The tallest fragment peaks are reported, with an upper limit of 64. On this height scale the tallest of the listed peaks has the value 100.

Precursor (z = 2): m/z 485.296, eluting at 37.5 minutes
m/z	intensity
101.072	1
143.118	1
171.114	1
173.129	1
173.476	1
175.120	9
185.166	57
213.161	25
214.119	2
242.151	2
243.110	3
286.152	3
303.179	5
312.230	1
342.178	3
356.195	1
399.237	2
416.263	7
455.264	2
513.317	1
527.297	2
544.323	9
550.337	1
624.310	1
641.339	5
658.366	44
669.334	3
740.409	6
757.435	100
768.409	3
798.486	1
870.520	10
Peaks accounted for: y1 at 175.12, y2 at 303.18, y3 at 416.26, y4 at 544.32, y5 at 658.37, y6 at 757.44, y7 at 870.52, b2 at 213.16, b3 at 312.23, y2-NH3 at 286.15, y3-NH3 at 399.24, y4-NH3 at 527.30, y5-NH3 at 641.34, y6-NH3 at 740.41, a2 at 185.17, int VN at 214.12, int QL at 242.15, int NQ at 243.11, int VNQ at 342.18, int NQL at 356.20, int IVNQ at 455.26, imm Q at 101.07
Proposed peptide: VIVNQLQR
Conf.: very high
Modifications: none
Calculated monoisotopic mass: 968.5767 Da
Matched intensity: 95%
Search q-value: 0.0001
Source protein: DNA-directed RNA polymerase subunit beta (rpoB, Q727C7)
Species: Nitratidesulfovibrio vulgaris
Precursor neutral mass: 968.577 Da
Order not shown by the fragments: none

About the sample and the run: The sample is from Nitratidesulfovibrio vulgaris str. Hildenborough. Experimental condition: strain: Hildenborough DSM 644; material: whole cell pellet; treatment: no sulfamethoxazole; dose: 0 µM; medium: hydrogen, acetate, sulfate; time: day 31, late stationary phase; extract: tryptic digest of crude extract. The proteins had been digested by trypsin. Fragmentation was carried out by HCD, with Orbitrap Fusion as the instrument.